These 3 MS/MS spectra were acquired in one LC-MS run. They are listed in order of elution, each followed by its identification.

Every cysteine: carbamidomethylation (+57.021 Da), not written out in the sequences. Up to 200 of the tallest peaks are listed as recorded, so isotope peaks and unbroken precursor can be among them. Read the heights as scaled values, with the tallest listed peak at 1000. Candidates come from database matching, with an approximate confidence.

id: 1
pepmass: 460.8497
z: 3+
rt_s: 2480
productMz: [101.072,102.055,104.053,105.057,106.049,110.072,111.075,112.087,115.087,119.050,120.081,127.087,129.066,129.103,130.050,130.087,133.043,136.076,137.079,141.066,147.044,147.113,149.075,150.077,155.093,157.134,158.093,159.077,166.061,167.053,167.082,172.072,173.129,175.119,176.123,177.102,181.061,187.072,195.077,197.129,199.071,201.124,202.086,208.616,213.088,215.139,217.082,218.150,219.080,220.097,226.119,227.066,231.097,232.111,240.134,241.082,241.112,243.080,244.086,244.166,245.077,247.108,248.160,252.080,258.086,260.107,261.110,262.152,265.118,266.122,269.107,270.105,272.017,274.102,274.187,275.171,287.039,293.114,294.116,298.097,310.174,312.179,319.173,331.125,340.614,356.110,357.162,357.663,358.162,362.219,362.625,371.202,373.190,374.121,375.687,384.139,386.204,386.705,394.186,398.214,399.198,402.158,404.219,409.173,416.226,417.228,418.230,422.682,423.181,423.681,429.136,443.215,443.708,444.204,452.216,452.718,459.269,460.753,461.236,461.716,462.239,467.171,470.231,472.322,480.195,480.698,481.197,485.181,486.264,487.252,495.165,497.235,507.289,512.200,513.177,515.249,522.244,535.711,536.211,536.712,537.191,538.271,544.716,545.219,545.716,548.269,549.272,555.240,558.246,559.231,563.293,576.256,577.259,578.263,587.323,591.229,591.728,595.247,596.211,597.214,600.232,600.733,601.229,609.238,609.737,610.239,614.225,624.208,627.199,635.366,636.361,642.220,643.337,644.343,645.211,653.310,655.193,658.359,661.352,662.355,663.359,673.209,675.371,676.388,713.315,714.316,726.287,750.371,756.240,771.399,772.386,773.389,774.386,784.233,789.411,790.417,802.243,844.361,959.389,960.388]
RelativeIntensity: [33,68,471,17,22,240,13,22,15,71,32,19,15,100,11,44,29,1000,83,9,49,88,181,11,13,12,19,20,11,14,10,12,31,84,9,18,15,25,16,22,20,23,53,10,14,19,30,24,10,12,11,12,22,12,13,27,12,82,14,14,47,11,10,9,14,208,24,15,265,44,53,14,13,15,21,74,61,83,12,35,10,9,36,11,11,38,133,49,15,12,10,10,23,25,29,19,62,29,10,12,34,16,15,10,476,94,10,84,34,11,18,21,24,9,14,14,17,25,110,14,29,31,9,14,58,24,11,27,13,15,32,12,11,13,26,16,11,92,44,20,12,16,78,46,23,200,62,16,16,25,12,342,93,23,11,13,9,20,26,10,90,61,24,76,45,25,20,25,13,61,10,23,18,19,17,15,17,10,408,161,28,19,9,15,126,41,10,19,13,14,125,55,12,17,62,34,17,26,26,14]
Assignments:
102.055: imm E
104.053: imm M
105.057: imm M isotope
110.072: imm H
111.075: imm H isotope
112.087: imm R-NH3
133.043: imm C(cam)
136.076: imm Y
137.079: imm Y isotope
158.093: y1-NH3
175.119: y1
176.123: y1 isotope
208.616: y4 2+
217.082: int(ED-CO)
227.066: int(ED-H2O)
241.112: int(MH-CO)
245.077: int(ED)
262.152: y2
265.118: a2
266.122: a2 isotope
269.107: int(MH)
293.114: b2
294.116: b2 isotope
298.097: int(HC)
319.173: y3
356.110: int(EED-H2O)
357.162: y6 2+
357.663: y6 2+ isotope
358.162: y6 2+ 2nd isotope
374.121: int(EED)
398.214: y4-H2O
399.198: y4-NH3
416.226: y4
417.228: y4 isotope
418.230: y4 2nd isotope
422.682: y7 2+
423.181: y7 2+ isotope
423.681: y7 2+ 2nd isotope
429.136: int(MHC)
480.195: y8 2+
480.698: y8 2+ isotope
481.197: y8 2+ 2nd isotope
513.177: int(EDMH)
535.711: y9-H2O 2+
536.211: y9-H2O 2+ isotope
536.712: y9-H2O 2+ 2nd isotope
544.716: y9 2+
545.219: y9 2+ isotope
545.716: y9 2+ 2nd isotope
558.246: y5-H2O
559.231: y5-NH3
576.256: y5
577.259: y5 isotope
578.263: y5 2nd isotope
600.232: y10-H2O 2+
600.733: y10-H2O 2+ isotope
609.238: y10 2+
609.737: y10 2+ isotope
610.239: y10 2+ 2nd isotope
713.315: y6
714.316: y6 isotope
844.361: y7
959.389: y8
960.388: y8 isotope
Proposed sequence: YEEDMHCPGSR 99%
Error: +2.8 ppm
Intensity explained: 55%
Source protein: Mucin-16 (MUC16, Q8WXI7)

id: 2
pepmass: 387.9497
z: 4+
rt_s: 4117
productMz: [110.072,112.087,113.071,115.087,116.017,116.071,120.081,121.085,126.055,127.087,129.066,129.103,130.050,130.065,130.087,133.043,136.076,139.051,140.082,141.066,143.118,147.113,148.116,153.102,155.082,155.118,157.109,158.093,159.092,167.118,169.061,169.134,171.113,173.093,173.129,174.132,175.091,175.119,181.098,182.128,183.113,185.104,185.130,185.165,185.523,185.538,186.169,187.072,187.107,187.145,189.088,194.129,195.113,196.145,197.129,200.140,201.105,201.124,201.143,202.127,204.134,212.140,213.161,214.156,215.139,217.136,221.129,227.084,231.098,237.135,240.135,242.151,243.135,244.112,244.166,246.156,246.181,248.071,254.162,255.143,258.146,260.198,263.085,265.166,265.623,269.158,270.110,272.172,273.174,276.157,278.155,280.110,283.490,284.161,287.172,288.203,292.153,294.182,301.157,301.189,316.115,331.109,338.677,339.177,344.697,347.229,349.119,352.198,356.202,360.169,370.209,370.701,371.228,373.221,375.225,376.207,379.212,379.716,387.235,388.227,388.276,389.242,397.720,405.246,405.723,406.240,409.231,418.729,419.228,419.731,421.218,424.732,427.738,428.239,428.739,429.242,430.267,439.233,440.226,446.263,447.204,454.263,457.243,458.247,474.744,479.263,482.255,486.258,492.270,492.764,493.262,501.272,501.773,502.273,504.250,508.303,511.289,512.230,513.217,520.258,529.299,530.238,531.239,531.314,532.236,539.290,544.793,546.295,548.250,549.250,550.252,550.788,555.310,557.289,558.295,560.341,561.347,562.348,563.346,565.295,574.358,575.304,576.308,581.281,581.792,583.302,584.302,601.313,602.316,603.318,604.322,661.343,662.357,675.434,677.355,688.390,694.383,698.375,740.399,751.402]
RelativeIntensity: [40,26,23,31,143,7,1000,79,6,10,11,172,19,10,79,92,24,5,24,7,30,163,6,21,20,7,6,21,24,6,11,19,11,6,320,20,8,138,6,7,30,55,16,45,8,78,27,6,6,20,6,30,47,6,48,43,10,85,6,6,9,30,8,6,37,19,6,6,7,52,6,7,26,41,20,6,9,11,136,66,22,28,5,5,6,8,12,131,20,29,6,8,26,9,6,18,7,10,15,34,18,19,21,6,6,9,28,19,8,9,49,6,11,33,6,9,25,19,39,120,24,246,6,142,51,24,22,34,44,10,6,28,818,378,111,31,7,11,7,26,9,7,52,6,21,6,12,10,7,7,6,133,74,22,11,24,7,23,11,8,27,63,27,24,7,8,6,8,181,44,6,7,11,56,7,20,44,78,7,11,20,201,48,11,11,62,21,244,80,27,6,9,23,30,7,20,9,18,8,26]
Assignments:
112.087: imm R-NH3
120.081: imm F
121.085: imm F isotope
133.043: imm C(cam)
155.082: int(AT-H2O)
157.109: y1-H2O
158.093: y1-NH3
173.093: int(AT)
175.119: y1
182.128: b2-H2O
183.113: b2-NH3
189.088: int(TS)
200.140: b2
201.143: b2 isotope
248.071: int(SC)
254.162: y2-H2O
255.143: y2-NH3
265.623: b5-H2O 2+
272.172: y2
273.174: y2 isotope
284.161: b3-NH3
292.153: y5-H2O 2+
301.157: y5 2+
301.189: b3
331.109: int(TSC-H2O)
349.119: int(TSC)
370.209: b4-H2O
370.701: y6-NH3 2+
373.221: y3
379.212: y6 2+
379.716: y6 2+ isotope
418.729: y7-H2O 2+
419.228: y7-NH3 2+
419.731: y7-NH3 2+ isotope
427.738: y7 2+
428.239: y7 2+ isotope
428.739: y7 2+ 2nd isotope
429.242: y7 2+ 3rd isotope
474.744: b8 2+
482.255: int(PRPM)
492.270: y8-H2O 2+
492.764: y8-NH3 2+
493.262: y8-NH3 2+ isotope
501.272: y8 2+
501.773: y8 2+ isotope
502.273: y8 2+ 2nd isotope
520.258: a5
530.238: b5-H2O
531.239: b5-H2O isotope
548.250: b5
549.250: b5 isotope
550.252: b5 2nd isotope
583.302: y5-H2O
584.302: y5-H2O isotope
601.313: y5
602.316: y5 isotope
603.318: y5 2nd isotope
604.322: y5 3rd isotope
Proposed sequence: KATSCFPRPMTPR 99%
Error: -0.3 ppm
Intensity explained: 53%
Source protein: Nuclear mitotic apparatus protein 1 (NUMA1, Q14980)

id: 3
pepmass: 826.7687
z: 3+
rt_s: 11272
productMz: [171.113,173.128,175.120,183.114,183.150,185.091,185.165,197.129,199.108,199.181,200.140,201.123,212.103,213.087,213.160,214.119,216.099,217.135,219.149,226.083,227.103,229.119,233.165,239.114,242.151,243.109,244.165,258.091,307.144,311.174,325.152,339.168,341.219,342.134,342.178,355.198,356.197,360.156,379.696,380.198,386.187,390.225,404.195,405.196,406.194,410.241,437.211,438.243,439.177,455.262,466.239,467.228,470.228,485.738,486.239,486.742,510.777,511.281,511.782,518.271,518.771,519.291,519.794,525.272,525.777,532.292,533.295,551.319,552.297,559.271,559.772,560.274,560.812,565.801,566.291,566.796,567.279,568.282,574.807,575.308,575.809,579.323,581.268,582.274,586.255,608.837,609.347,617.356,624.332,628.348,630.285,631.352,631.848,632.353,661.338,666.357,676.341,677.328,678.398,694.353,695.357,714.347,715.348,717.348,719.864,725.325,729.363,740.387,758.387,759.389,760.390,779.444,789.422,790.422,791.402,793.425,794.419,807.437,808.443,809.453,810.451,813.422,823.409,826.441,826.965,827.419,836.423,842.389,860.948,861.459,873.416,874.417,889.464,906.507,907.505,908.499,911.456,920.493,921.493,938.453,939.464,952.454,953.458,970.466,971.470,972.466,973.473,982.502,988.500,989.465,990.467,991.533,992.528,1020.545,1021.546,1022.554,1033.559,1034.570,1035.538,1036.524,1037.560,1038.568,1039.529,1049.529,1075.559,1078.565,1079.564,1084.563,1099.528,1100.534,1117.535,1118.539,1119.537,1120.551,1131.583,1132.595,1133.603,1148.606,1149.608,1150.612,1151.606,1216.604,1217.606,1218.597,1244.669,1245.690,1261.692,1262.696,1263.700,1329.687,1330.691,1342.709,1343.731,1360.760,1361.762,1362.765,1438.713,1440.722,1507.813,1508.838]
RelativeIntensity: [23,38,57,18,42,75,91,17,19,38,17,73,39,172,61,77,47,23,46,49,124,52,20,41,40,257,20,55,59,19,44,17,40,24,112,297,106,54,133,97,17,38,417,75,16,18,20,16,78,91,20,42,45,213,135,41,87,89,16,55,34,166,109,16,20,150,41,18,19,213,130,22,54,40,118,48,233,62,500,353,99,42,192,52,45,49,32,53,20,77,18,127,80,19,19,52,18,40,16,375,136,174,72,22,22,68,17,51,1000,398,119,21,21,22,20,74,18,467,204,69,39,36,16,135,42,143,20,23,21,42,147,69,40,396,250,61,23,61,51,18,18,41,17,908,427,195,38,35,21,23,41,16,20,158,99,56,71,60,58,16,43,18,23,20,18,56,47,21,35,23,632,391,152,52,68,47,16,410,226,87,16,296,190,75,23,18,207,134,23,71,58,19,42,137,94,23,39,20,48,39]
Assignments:
185.091: int(PD-CO)
185.165: int(IV-CO)
199.108: int(PE-CO)
201.123: a2
213.087: int(PD)
213.160: int(IV)
214.119: int(VN)
227.103: int(PE)
229.119: b2
239.114: int(TH)
242.151: int(QL)
243.109: int(NQ)
258.091: int(PC)
307.144: y2
339.168: b6-NH3 2+
341.219: int(NII)
342.178: int(VNQ)
355.198: int(PEK)
360.156: int(FPD)
379.696: y6 2+
380.198: y6 2+ isotope
386.187: y3-H2O
404.195: y3
405.196: y3 isotope
437.211: y7 2+
455.262: int(IVNQ)
466.239: int(THNI)
467.228: b4
470.228: int(DPEK)
485.738: y8 2+
486.239: y8 2+ isotope
486.742: y8 2+ 2nd isotope
510.777: b9 2+
511.281: b9 2+ isotope
511.782: b9 2+ 2nd isotope
532.292: y4
533.295: y4 isotope
559.271: y9 2+
559.772: y9 2+ isotope
560.274: y9 2+ 2nd isotope
565.801: b10-H2O 2+
566.291: b10-NH3 2+
566.796: b10-NH3 2+ isotope
567.279: int(PDPEK)
568.282: int(PDPEK) isotope
574.807: b10 2+
575.308: b10 2+ isotope
575.809: b10 2+ 2nd isotope
581.268: b5
582.274: b5 isotope
631.352: b11 2+
631.848: b11 2+ isotope
632.353: b11 2+ 2nd isotope
661.338: y5
666.357: a6
676.341: b6-H2O
677.328: b6-NH3
694.353: b6
695.357: b6 isotope
758.387: y6
759.389: y6 isotope
760.390: y6 2nd isotope
779.444: a7
789.422: b7-H2O
790.422: b7-H2O isotope
807.437: b7
808.443: b7 isotope
809.453: b7 2nd isotope
810.451: b7 3rd isotope
873.416: y7
874.417: y7 isotope
906.507: b8
907.505: b8 isotope
952.454: y8-H2O
953.458: y8-H2O isotope
970.466: y8
971.470: y8 isotope
972.466: y8 2nd isotope
973.473: y8 3rd isotope
1020.545: b9
1021.546: b9 isotope
1022.554: b9 2nd isotope
1037.560: b18 2+
1099.528: y9-H2O
1100.534: y9-H2O isotope
1117.535: y9
1118.539: y9 isotope
1119.537: y9 2nd isotope
1131.583: b10-NH3
1132.595: b10-NH3 isotope
1133.603: b10-NH3 2nd isotope
1148.606: b10
1149.608: b10 isotope
1150.612: b10 2nd isotope
1151.606: b10 3rd isotope
1216.604: y10
1217.606: y10 isotope
1244.669: b11-NH3
1261.692: b11
1262.696: b11 isotope
1263.700: b11 2nd isotope
1329.687: y11
1330.691: y11 isotope
1343.731: b12-NH3
1360.760: b12
1361.762: b12 isotope
1362.765: b12 2nd isotope
1440.722: y12-NH3
Proposed sequence: IDTHNIIVNQLVFPDPEKPCK via the M+1 peak 90%
Intensity explained: 80%
Source protein: ATPase GET3 (GET3, O43681)

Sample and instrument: Organism: Homo sapiens. The sample: material: high-grade serous ovarian tumour tissue; clinical group: high-grade serous ovarian cancer. Digestion enzyme: trypsin. Dissociation method: HCD.